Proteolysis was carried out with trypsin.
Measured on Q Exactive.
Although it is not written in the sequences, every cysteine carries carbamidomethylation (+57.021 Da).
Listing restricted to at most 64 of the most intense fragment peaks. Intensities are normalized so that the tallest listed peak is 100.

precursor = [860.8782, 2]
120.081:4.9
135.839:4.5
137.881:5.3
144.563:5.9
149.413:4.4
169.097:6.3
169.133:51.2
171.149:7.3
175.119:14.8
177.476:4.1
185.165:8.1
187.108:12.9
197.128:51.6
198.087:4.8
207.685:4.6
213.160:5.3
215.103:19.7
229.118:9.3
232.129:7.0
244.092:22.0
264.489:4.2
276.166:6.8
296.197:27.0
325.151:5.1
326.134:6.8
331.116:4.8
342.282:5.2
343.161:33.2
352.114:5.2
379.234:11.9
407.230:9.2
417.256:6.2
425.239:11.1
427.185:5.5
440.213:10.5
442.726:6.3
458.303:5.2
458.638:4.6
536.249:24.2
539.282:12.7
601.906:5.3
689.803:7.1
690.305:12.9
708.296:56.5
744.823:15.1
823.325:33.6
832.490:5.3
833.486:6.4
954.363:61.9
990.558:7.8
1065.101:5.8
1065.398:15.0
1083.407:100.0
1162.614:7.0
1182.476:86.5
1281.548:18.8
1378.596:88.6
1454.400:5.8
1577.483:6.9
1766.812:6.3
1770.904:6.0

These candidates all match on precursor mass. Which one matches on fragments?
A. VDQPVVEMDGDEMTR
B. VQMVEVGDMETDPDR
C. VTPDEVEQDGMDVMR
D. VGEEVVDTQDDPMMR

A (VDQPVVEMDGDEMTR). Per candidate, the matched b and y ions number 15 for A, 1 for B, 1 for C and 1 for D.

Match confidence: 99%
Identified fragments: 1083.407 is y9, 1378.596 is y12, 1182.476 is y10, 954.363 is y8, 708.296 is y6, 197.128 is internal PV, 169.133 is internal PV-CO, 823.325 is y7, 343.161 is b3, 296.197 is internal PVV, 536.249 is y4, 244.092 is internal DQ, 215.103 is b2, 1281.548 is y11, 744.823 is y13-H2O^2, 1065.398 is y9-H2O, 175.119 is y1, 187.108 is a2, 539.282 is b5, 425.239 is internal PVVE, 440.213 is b4, 229.118 is internal VE, 689.803 is y12^2, 276.166 is y2, 326.134 is b3-NH3, 325.151 is b3-H2O